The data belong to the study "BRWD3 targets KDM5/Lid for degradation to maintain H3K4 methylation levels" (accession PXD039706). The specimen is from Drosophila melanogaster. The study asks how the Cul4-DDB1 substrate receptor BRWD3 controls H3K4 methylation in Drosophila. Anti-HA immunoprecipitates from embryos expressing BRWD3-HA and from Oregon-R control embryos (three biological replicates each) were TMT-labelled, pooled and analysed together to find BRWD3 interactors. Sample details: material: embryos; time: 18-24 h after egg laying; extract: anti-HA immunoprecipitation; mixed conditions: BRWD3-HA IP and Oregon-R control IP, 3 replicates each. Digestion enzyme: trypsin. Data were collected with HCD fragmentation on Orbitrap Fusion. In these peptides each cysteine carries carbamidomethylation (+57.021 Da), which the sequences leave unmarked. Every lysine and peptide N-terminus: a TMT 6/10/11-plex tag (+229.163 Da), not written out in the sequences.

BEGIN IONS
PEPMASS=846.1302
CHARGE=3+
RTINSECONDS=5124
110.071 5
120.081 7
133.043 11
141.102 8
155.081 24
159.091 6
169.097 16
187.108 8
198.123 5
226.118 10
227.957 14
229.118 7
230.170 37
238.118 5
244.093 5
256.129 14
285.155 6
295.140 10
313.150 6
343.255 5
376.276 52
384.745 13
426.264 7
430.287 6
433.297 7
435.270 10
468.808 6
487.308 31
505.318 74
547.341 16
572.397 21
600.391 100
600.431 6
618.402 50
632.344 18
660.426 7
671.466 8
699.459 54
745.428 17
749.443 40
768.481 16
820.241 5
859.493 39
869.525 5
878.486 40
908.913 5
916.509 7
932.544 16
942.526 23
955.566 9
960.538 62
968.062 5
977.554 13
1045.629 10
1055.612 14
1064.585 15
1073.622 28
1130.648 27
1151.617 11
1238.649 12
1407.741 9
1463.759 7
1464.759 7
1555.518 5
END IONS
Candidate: LSGIVCTIGPASSSVEMLEK, probability 99%
Modified residues: only the fixed ones; Theoretical neutral mass: 2535.3694 Da; Error: -0.2 ppm; From protein: Pyruvate kinase (Pyk, O62619); Protein's organism: Drosophila melanogaster
Labelled peaks: {"133.043": "imm C(cam)", "141.102": "int PA-CO", "155.081": "int GP", "169.097": "int PA", "187.108": "int SV", "226.118": "int GPA", "229.118": "int VE", "230.170": "whole tag", "238.118": "int PAS-H2O", "256.129": "int PAS", "313.150": "int GPAS", "343.255": "b1", "376.276": "y1", "430.287": "b2", "487.308": "b3", "505.318": "y2", "572.397": "a4", "600.391": "b4", "618.402": "y3", "671.466": "a5", "699.459": "b5", "749.443": "y4", "859.493": "b6", "878.486": "y5", "932.544": "a7", "942.526": "b7-H2O", "960.538": "b7", "977.554": "y6", "1045.629": "a8", "1055.612": "b8-H2O", "1064.585": "y7", "1073.622": "b8", "1130.648": "b9", "1151.617": "y8", "1238.649": "y9", "1463.759": "y12", "1464.759": "y12+i"}